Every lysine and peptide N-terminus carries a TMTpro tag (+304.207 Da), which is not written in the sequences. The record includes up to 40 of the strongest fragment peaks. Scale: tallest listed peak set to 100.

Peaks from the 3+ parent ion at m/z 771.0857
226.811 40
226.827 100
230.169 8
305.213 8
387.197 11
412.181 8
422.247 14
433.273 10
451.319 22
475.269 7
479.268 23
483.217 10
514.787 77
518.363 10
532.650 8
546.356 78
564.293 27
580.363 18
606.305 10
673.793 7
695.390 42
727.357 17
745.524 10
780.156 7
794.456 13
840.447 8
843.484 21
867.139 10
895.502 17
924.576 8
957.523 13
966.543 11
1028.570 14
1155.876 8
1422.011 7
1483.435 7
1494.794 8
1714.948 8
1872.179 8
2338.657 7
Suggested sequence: QIPEANAMSVATVDEK (confidence 99%)
Mods: only the fixed ones
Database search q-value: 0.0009
Protein match: Pyridoxine/pyridoxamine 5'-phosphate oxidase (pdxH, Q6MK45)
Matched peaks: 305.213 -> intact tag, 412.181 -> int. PEAN, 433.273 -> b1, 451.319 -> y1, 483.217 -> int. PEANA, 518.363 -> a2, 546.356 -> b2, 580.363 -> y2, 695.390 -> y3, 794.456 -> y4, 843.484 -> b5, 895.502 -> y5, 957.523 -> b6, 966.543 -> y6, 1028.570 -> b7

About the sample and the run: The sample originates from Bdellovibrio bacteriovorus HD100. Sample details: strain: HD100 and K-12 MG1655; material: cell pellet; genotype: wild type; medium: Ca/HEPES buffer. Digest: trypsin. Analysis was carried out on Orbitrap Fusion Lumos.